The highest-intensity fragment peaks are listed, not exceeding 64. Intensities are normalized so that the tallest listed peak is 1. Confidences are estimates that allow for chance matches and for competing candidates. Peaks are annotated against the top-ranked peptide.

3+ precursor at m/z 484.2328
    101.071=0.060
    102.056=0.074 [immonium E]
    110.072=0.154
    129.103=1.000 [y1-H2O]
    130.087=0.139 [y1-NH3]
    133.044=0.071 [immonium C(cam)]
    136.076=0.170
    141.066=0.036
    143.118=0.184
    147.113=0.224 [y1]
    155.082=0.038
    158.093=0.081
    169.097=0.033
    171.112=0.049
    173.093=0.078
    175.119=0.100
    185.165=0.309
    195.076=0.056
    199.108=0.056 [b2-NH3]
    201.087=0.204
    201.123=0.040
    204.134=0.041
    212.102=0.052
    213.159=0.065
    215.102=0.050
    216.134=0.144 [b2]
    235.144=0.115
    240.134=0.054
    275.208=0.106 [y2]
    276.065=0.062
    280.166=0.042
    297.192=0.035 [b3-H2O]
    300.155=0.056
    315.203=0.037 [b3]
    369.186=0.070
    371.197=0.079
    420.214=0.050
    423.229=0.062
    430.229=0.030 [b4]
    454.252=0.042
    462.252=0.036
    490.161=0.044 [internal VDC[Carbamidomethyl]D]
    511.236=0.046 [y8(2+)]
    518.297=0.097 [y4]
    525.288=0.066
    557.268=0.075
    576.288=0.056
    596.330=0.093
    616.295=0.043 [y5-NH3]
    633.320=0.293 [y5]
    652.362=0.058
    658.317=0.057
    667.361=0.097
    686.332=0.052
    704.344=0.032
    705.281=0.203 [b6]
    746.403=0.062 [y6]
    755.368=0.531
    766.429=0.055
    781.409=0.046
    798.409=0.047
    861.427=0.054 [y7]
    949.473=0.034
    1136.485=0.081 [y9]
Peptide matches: {"SKVDC[Carbamidomethyl]DLDNEKK": 0.99}
Mods: carbamidomethylation on C5 | Elemental formula: C58H99N17O24S | Precursor mass error: -0.3 ppm | From protein: Interferon-gamma-inducible GTPase Ifgga3 protein (Gm4841, E9QAA8) | Location: 184-195

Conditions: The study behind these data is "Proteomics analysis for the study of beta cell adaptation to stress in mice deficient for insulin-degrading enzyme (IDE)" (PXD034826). Sample species: Mus musculus. Sample conditions: strain: NOD; material: pancreatic islets. Protease for the digest: trypsin. MS used: timsTOF. The software merged each recognised isotope cluster into one peak at charge 1.